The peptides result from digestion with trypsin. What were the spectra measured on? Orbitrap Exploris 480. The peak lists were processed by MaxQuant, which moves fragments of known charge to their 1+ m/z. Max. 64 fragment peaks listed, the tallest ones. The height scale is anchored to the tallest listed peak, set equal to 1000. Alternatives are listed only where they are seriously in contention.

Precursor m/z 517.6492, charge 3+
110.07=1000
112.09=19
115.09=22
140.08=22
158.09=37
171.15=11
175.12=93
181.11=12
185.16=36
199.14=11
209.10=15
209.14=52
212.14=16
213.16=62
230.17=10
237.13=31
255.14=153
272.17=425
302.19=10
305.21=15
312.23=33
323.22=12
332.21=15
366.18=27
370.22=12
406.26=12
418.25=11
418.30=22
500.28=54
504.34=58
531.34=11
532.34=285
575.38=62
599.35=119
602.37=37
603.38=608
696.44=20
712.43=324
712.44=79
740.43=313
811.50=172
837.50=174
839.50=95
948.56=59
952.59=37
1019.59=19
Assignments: [(110.07, "imm. H"), (112.09, "imm. R-NH3"), (158.09, "y1-NH3"), (171.15, "int. VV-CO"), (175.12, "y1"), (181.11, "int. AH-CO"), (185.16, "int. VL-CO"), (199.14, "int. VV"), (209.10, "int. AH"), (209.14, "int. HV-CO"), (213.16, "int. VL"), (237.13, "int. HV"), (255.14, "y2-NH3"), (272.17, "y2"), (305.21, "tag ion"), (312.23, "int. VLV"), (500.28, "y4"), (504.34, "a2"), (532.34, "b2"), (575.38, "a3"), (599.35, "y5"), (603.38, "b3"), (712.43, "y6"), (712.44, "a4"), (740.43, "b4"), (811.50, "y7"), (839.50, "b5"), (948.56, "y8"), (952.59, "b6"), (1019.59, "y9")]
Best hit: (tmtpro)-NLAHVLVVEPR, secure
PTMs: a TMTpro tag on the N-terminus | Calculated monoisotopic mass: 1549.9265 Da | Share of listed intensity explained: 91% | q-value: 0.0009 | Order taken from the database: N1-L2, V8-E9